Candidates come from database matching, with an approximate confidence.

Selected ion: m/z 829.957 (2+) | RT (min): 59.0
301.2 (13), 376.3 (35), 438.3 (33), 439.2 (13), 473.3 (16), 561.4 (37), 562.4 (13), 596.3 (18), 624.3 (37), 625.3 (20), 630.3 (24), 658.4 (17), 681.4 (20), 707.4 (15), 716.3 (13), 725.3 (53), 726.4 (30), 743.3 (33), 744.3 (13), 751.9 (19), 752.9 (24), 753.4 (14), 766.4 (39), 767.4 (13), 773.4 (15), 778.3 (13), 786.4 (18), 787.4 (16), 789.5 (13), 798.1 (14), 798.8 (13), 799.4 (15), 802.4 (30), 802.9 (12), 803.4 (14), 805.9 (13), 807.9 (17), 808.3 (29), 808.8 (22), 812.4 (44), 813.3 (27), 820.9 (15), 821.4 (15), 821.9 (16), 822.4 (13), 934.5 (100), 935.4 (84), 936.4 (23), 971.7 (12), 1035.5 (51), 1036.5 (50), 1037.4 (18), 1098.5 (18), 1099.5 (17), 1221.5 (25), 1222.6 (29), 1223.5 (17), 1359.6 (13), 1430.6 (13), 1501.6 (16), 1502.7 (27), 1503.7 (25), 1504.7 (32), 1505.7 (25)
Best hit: (+229.16)-AHWTPFEGQK(+229.16) (secure, 99%)
Modifications: a TMT 6/10/11-plex tag on the N-terminus and a TMT 6/10/11-plex tag on K10
Share of listed intensity explained: 33%
Cleavages seen: 6 of 9
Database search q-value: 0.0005
Precursor neutral mass: 1657.899 Da
Peak assignments: 934.5 [y6] | 725.3 [b4] | 1035.5 [y7] | 561.4 [y3] | 624.3 [b3] | 376.3 [y1] | 438.3 [b2] | 726.4 [b4 iso1] | 1221.5 [y8] | 1098.5 [b7] | 596.3 [a3] | 707.4 [b4-H2O] | 820.9 [precursor-H2O²⁺] | 562.4 [y3 iso1] | 301.2 [b1] | 439.2 [b2 iso1]

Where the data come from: Species in the dataset: Homo sapiens and Bos taurus. Experimental condition: strain: HEK293T; material: cells. The peptides result from digestion with trypsin. Which instrument and fragmentation? Orbitrap Fusion Lumos and CID. Low-resolution MS/MS; allow 0.5 m/z on fragment masses.